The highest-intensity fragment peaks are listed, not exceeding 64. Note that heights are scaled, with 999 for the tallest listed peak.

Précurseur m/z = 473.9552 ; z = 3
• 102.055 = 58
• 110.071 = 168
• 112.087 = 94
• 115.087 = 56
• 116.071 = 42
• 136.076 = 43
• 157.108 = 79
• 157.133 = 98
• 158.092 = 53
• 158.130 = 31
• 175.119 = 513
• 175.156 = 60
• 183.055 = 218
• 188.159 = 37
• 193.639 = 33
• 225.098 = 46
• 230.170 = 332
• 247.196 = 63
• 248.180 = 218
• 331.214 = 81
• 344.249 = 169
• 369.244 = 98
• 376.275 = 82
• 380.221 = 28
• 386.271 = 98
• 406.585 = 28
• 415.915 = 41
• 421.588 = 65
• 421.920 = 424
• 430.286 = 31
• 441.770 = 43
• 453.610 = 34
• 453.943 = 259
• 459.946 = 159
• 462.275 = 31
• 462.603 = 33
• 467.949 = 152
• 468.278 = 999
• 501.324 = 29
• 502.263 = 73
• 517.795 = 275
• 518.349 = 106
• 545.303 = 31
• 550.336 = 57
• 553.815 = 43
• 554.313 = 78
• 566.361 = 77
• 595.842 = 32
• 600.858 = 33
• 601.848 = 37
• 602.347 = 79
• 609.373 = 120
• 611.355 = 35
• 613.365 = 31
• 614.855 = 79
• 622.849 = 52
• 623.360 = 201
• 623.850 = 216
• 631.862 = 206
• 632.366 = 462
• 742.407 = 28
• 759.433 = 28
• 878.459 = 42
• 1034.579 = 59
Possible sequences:
* [TMT6plex]-RPFEK[TMT6plex]ER (tentative, 50%)
* something else (tentative, 50%)
Labelled peaks:
E immonium: 102.055
R-NH3 immonium: 112.087
y1-H2O: 157.108
y1-NH3: 158.092
y1: 175.119
b1++: 193.639
cleaved tag: 230.170
y3++: 331.214
b4++: 380.221
b1: 386.271
p-H2O+++: 467.949
p-NH3+++: 468.278
y6++: 517.795
b5-NH3++: 550.336
b3-NH3: 613.365
b6-NH3++: 614.855
b4-NH3: 742.407
b4: 759.433
y6: 1034.579

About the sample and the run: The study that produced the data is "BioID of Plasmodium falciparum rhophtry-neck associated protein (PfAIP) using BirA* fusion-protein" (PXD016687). This one is from Plasmodium falciparum. The sample: material: schizont-infected erythrocytes; genotype: PfAIP-2xFKBP-GFP with mCherry-FRB-BirA* ligase; extract: streptavidin enrichment of biotinylated proteins; method: TMT labelling, nanoLC-MS/MS Q Exactive Plus, positive DDA; mixed samples: rapalog-treated and untreated. The proteins were cleaved with trypsin.